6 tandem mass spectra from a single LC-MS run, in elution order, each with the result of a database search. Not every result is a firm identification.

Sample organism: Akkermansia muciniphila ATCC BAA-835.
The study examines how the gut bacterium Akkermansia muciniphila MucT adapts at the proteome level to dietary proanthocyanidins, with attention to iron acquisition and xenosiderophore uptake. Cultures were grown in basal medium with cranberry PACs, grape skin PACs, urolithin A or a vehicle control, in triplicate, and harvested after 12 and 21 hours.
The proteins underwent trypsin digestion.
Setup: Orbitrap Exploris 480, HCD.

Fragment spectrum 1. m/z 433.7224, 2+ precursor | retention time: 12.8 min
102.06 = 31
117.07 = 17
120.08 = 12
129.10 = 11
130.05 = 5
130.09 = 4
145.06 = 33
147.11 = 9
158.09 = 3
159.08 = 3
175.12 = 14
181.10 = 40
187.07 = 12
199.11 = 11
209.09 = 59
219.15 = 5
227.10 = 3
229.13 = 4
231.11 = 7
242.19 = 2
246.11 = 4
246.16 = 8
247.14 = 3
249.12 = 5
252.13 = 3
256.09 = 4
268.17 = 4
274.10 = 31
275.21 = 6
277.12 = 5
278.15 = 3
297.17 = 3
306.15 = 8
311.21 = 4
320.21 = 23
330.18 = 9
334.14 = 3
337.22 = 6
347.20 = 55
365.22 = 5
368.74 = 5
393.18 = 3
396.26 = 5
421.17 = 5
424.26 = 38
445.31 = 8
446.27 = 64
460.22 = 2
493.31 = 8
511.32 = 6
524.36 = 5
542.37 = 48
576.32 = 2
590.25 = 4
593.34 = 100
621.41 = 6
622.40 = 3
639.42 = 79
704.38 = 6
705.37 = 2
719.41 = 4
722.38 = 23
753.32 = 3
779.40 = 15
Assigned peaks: 175.12 y(1) +R, 246.16 y(2) +A, 347.20 y(3) +T, 446.27 y(4) +V, 593.34 y(5) +F, 297.17 y(5)^2, 722.38 y(6) +E, 779.40 y(7) +G, 145.06 b(2) +SG, 274.10 b(3) +E, 421.17 b(4) +F, 158.09 y(1)-NH3, 229.13 y(2)-NH3, 330.18 y(3)-NH3, 576.32 y(5)-NH3, 704.38 y(6)-H2O, 256.09 b(3)-H2O, 117.07 a(2), 246.11 a(3), 393.18 a(4), 159.08 int(GE-CO), 187.07 int(GE), 219.15 int(FV-CO), 247.14 int(FV), 249.12 int(EF-CO), 277.12 int(EF), 334.14 int(GEF), 102.06 immonium E, 120.08 immonium F
Suggested sequence: SGEFVTAR, very high, 99%
Modified residues: none | Chemical formula: C37H59N11O13 | Bonds covered: 7 of 7 | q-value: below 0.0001

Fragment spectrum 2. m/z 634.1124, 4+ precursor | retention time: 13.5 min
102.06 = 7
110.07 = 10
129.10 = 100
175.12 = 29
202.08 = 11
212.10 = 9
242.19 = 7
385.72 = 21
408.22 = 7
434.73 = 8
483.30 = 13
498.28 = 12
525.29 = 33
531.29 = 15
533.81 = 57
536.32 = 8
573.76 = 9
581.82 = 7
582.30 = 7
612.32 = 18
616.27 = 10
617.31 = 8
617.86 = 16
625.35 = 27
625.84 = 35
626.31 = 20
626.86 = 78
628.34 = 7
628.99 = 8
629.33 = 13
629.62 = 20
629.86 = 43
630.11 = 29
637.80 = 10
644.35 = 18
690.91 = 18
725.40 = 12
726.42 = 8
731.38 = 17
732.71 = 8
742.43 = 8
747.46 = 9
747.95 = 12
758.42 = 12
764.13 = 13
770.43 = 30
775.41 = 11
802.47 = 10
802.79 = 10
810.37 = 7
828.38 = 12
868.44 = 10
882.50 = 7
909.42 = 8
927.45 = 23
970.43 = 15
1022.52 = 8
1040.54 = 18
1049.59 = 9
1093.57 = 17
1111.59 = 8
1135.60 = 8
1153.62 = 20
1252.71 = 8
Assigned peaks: 408.22 y(3) +NFK, 536.32 y(4) +K, 770.43 y(6) +PH, 385.72 y(6)^2, 1252.71 y(11), 626.86 y(11)^2, 690.91 y(12)^2 +K, 747.46 y(13)^2 +I, 828.38 b(7), 927.45 b(8) +V, 1040.54 b(9) +I, 1153.62 b(10) +I, 882.50 b(16)^2, 129.10 y(1)-H2O, 617.86 y(11)-H2O^2, 810.37 b(7)-H2O, 1022.52 b(9)-H2O, 1135.60 b(10)-H2O, 102.06 a(1), 629.62 precursor-H2O^4, 629.86 precursor-NH3^4, 483.30 int(PGTVK), 110.07 immonium H, 630.11 precursor-NH3^4 13C, 747.95 y(13)^2 13C
Suggested sequence: EDIERGQVIIKPGTVKPHKNFK, high, 90%
Modified residues: none | Chemical formula: C114H189N33O32 | Bonds covered: 8 of 21 | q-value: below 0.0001

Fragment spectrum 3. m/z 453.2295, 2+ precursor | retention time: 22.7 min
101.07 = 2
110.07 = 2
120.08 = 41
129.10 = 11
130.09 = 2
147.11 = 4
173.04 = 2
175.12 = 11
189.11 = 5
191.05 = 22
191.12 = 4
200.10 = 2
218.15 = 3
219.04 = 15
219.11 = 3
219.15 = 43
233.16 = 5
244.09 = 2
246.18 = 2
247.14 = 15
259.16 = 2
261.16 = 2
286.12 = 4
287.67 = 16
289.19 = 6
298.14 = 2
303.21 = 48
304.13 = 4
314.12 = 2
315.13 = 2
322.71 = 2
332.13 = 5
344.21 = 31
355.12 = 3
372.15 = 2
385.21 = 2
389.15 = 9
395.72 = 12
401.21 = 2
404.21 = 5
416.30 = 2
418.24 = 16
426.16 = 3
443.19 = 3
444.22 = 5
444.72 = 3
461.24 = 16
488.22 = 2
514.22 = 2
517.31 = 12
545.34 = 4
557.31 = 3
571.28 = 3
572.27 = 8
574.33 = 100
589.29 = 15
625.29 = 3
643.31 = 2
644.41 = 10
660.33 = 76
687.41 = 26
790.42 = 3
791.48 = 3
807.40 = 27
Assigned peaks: 147.11 y(1) +K, 303.21 y(2) +R, 418.24 y(3) +D, 790.42 y(6) +SER, 395.72 y(6)^2, 129.10 y(1)-H2O, 130.09 y(1)-NH3, 401.21 y(3)-NH3, 444.22 precursor-H2O^2
Suggested sequence: DSERDRK, low, 60%

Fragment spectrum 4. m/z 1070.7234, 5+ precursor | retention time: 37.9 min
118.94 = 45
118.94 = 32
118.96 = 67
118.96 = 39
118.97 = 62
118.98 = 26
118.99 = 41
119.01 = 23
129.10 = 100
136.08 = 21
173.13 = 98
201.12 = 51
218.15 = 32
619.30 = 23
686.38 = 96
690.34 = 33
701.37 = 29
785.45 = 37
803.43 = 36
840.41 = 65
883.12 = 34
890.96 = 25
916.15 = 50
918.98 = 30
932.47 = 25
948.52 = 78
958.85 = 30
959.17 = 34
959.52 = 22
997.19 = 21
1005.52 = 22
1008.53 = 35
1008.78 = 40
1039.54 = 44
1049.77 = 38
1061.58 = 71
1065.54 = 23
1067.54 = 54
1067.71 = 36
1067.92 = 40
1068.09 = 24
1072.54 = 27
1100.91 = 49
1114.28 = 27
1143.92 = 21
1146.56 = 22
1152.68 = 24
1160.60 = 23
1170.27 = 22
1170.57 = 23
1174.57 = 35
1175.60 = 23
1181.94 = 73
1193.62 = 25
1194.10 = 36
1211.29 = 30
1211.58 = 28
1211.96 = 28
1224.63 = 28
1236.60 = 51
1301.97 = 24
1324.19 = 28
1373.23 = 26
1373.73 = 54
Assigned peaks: no assignments
Suggested sequence: no peptide assigned

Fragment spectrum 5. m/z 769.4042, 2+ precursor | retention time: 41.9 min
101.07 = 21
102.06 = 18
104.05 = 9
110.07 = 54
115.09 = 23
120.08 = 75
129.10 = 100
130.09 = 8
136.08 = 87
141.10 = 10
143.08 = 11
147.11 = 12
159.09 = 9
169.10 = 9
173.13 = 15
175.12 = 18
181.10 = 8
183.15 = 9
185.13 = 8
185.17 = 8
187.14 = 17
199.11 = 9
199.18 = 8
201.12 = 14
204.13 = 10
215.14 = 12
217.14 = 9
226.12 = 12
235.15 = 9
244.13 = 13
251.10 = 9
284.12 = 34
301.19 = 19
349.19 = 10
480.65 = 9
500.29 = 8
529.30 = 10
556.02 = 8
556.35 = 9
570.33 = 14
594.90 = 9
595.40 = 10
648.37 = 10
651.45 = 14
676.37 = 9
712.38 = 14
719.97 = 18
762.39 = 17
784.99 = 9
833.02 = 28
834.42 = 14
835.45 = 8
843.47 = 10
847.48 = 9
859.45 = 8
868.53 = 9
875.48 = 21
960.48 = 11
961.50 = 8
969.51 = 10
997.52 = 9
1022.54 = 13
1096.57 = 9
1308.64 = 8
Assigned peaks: no assignments
Suggested sequence: no confident match

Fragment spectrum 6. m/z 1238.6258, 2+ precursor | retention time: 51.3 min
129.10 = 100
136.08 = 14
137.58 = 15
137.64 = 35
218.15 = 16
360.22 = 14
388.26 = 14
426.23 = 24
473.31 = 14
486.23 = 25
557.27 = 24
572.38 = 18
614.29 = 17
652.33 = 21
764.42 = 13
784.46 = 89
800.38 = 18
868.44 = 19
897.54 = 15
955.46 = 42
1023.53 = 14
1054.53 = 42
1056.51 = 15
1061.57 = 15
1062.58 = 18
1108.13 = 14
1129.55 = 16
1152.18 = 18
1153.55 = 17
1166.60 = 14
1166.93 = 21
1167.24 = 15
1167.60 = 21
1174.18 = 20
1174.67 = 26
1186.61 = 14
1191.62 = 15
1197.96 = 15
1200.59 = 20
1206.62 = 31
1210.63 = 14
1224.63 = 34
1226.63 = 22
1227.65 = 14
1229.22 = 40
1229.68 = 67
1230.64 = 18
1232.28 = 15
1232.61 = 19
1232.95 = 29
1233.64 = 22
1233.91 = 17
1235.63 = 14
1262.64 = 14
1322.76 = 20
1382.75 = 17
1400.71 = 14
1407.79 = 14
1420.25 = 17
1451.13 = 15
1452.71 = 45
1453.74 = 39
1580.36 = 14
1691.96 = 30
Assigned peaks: no assignments
Suggested sequence: unassigned